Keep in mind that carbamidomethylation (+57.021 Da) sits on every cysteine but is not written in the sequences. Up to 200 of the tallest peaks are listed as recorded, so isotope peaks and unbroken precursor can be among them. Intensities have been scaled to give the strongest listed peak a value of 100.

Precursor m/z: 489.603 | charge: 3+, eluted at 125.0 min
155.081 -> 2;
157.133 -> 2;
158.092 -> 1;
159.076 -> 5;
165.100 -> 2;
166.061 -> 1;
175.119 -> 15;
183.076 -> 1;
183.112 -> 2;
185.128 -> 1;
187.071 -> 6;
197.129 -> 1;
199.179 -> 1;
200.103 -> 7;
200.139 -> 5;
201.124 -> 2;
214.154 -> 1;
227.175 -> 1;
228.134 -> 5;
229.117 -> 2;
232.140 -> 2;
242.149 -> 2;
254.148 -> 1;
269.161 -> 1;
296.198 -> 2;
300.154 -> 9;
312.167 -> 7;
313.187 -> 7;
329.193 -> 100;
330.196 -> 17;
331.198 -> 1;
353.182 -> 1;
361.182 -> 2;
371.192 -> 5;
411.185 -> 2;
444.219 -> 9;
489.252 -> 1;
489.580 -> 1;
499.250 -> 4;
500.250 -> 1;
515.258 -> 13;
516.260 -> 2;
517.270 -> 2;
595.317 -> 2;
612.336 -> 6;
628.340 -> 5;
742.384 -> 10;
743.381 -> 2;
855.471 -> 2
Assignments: 155.081 (internal-PG), 157.133 (internal-LA-CO), 158.092 (y1-NH3), 159.076 (a2), 165.100 (y3²⁺), 175.119 (y1), 185.128 (internal-LA), 187.071 (b2), 199.179 (internal-LL-CO), 200.103 (internal-AQ), 200.139 (internal-LN-CO), 201.124 (internal-DL-CO), 214.154 (internal-QL-CO), 227.175 (internal-LL), 228.134 (internal-LN), 229.117 (internal-DL), 232.140 (y2), 242.149 (internal-QL), 300.154 (b3), 312.167 (y3-NH3), 313.187 (internal-LAQ), 329.193 (y3), 330.196 (y3 M+1), 331.198 (y3 M+2), 353.182 (b4-H2O), 371.192 (b4), 444.219 (y4), 499.250 (b5), 500.250 (b5 M+1), 515.258 (y5), 516.260 (y5 M+1), 612.336 (b6), 628.340 (y6), 742.384 (y7), 743.381 (y7 M+1), 855.471 (y8)
Peptide call: ADLAQLLNLADPGR, confident, 99%
Mods: none | Theoretical neutral mass: 1465.7889 Da | Explained intensity: 94% | Bond coverage: 12 of 13 | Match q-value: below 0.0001 | Taxon: Ruegeria pomeroyi | Observed mass: 1465.787 Da | Stretches of unproven order: A1-D2

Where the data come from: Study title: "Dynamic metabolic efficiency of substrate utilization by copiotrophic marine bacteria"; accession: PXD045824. Species listed for the study: Alteromonas macleodii and Ruegeria pomeroyi DSS-3. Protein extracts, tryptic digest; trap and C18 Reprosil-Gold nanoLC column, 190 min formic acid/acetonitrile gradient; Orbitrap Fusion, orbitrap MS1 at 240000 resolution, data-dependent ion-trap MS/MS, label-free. Conditions of this sample: strain: DSS-3; material: cells; medium: acetate. Proteins were proteolysed with trypsin. Instrument for these spectra: Orbitrap Fusion.